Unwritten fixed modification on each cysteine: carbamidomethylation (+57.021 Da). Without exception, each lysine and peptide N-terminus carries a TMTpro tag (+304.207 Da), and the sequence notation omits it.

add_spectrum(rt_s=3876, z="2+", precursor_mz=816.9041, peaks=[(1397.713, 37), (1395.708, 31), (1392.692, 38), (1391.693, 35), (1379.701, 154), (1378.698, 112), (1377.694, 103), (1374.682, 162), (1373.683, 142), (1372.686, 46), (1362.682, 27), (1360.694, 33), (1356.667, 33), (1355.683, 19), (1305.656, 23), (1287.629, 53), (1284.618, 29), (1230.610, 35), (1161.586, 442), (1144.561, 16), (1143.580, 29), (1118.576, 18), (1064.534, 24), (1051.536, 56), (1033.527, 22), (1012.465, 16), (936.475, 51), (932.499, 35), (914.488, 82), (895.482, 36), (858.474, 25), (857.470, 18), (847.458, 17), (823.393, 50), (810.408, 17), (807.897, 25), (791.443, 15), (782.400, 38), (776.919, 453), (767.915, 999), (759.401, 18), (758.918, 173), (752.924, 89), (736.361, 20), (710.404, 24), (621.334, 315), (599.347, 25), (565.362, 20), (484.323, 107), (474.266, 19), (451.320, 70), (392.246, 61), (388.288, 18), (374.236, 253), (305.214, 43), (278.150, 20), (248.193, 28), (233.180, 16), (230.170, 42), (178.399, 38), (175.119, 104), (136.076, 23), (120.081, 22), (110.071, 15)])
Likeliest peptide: S[+79.9663]PQLSDFGLER (confidence 99%)
Modified residues: phosphorylation on S1
Calculated mass: 1631.7881 Da
Cleavages seen: 8 of 10
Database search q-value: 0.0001
Neutral mass: 1631.794 Da
Order not shown by the fragments: G8-E10
Peak annotations:
- 767.92: precursor-H3PO4²⁺
- 1161.59: y10
- 621.33: y5
- 175.12: y1
- 914.49: b6-H3PO4
- 936.48: y8
- 823.39: y7
- 305.21: whole tag
- 1360.69: b10-H3PO4
- 1143.58: y10-H2O
- 807.90: precursor-H2O²⁺
- 599.35: b3-H3PO4
- 1064.53: y9
- 120.08: imm. F
- 736.36: y6
- 474.27: y4
- 1118.58: b8-H3PO4
- 810.41: b4
- 1012.47: b6
- 1144.56: y10-NH3

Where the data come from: The sample material stems from Homo sapiens. Urea lysis, reduction/alkylation, LysC/trypsin digestion, TMTpro-18plex labelling, Fe-NTA phosphopeptide enrichment (mini-phos), StageTip desalting; nanoLC on Accucore C18 column, Orbitrap Fusion Lumos with FAIMSpro, high-resolution MS2. Conditions of this sample: extract: phosphopeptide enrichment (Fe-NTA). The protease here was trypsin. Setup: Orbitrap Fusion Lumos, HCD.